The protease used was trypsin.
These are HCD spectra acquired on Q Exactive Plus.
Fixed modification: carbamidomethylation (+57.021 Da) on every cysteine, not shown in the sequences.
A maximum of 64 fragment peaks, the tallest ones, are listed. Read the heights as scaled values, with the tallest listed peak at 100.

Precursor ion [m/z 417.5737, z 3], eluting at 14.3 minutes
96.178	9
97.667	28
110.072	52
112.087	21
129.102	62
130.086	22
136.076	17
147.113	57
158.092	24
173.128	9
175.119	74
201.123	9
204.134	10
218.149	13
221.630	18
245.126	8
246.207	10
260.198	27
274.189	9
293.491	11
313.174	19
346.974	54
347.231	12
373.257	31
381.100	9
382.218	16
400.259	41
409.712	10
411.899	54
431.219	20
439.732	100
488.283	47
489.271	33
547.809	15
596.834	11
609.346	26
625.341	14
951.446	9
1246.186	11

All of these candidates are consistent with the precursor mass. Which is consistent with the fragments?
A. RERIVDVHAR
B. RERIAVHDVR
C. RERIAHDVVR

Answer: C

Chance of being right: 99%
Explained peaks: y1 +R = 175.119, y2 +V = 274.189, y3 +V = 373.257, y4 +D = 488.283, y5 +H = 625.341, y5^2+ = 313.174, y9^2+ = 547.809, b3^2+ +RER = 221.630, b6^2+ +IAH = 382.218, b7^2+ +D = 439.732, b8^2+ +V = 489.271, y1-NH3 = 158.092, b5-NH3 = 609.346, b7-NH3^2+ = 431.219, parent-NH3^3+ = 411.899, H immonium = 110.072, R-NH3 immonium = 112.087